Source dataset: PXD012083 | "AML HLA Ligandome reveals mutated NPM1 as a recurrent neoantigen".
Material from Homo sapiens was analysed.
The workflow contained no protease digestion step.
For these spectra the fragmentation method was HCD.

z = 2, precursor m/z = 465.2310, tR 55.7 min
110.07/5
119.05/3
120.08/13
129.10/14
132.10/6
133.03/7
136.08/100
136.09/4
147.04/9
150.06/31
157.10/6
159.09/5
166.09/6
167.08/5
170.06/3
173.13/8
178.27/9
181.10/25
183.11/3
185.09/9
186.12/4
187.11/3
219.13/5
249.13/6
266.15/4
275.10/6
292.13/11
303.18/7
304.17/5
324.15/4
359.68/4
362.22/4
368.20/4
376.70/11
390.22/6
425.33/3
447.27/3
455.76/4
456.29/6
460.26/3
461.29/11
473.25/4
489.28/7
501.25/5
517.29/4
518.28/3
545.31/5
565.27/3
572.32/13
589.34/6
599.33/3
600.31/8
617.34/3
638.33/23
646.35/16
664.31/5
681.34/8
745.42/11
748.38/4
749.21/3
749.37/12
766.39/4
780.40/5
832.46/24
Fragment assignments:
120.08	Imm-F
136.08	Imm-Y
150.06	y1
249.13	y2
275.10	b2-NH3
292.13	b2
304.17	internal GFV
638.33	y6
664.31	b6-NH3
681.34	b6
749.37	y7-NH3
766.39	y7
780.40	b7
Peptide: YQGKGFVM
Reliability: 95%
PTMs: none
Molecular formula: C43H64N10O11S
Calculated monoisotopic mass: 928.4477 Da
Protein: Nectin-2 (NECTIN2, Q92692)
Location: 525-532
Taxon: Homo sapiens
Precursor neutral mass: 928.447 Da
Residues whose order the peaks leave open: G3-F6